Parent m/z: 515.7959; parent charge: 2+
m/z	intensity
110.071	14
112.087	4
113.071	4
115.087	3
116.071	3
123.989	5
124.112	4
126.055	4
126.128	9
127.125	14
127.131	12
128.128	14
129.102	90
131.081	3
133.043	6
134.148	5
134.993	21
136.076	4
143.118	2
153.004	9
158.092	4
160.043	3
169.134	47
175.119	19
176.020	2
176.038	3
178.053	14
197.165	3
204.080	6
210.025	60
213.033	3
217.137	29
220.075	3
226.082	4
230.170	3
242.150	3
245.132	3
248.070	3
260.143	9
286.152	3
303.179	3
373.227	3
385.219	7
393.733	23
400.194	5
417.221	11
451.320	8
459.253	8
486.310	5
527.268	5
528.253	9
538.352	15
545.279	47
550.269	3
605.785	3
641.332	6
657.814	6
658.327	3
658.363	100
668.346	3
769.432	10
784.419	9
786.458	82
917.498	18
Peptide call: LMKLQNQR
Confidence: 99%
Elemental formula: C43H79N15O12S
Error: +1.9 ppm
Precursor neutral mass: 1029.577 Da
Order not shown by the fragments: none
Fragment annotation:
112.087	imm. R-NH3
158.092	y1-NH3
175.119	y1
217.137	a2
242.150	int(LQ)
245.132	b2
260.143	int(MK)
286.152	y2-NH3
303.179	y2
373.227	b3
385.219	y6-NH3++
393.733	y6++
400.194	y3-NH3
417.221	y3
459.253	y7++
486.310	b4
527.268	y4-H2O
528.253	y4-NH3
545.279	y4
641.332	y5-NH3
658.363	y5
769.432	y6-NH3
786.458	y6
917.498	y7

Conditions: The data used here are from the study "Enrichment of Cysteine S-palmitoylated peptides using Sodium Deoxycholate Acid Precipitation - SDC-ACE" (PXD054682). Species in the dataset: Acyrthosiphon pisum and Mus musculus. Conditions of this sample: material: tissue membrane protein fraction (pooled TMT mix of six tissues); tmt channels: kidney, heart, brain, liver, brown adipose tissue, white adipose tissue (2 replicates each), tissue mixture; extract: SDC-ACE enriched de-palmitoylated peptides; method: TMTpro labelling, high pH RP fractionation, Orbitrap Exploris 480, HCD; fraction: high pH fraction 03. Enzyme used for proteolysis: trypsin. Fragmentation technique: HCD.